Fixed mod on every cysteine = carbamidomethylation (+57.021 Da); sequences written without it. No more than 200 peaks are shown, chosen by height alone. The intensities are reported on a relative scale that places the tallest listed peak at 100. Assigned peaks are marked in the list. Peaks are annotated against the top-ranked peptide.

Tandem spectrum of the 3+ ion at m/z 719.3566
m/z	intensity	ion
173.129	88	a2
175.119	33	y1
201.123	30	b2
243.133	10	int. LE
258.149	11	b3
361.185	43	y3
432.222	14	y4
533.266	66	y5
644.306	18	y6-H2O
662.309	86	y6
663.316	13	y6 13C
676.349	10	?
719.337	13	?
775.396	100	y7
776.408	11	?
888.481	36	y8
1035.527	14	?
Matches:
1) SIGYENAGTVEFLLETAGER, probability 99%
Modified residues: none; Monoisotopic mass: 2155.0433 Da; Mass error: +2.2 ppm; Explained intensity: 92%; Cleavages seen: 9 of 19; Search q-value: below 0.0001; Observed mass: 2155.048 Da

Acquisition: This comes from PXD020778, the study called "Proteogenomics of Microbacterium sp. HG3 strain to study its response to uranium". The sample was taken from Microbacterium sp. Protease: trypsin. Instrument | Q Exactive HF.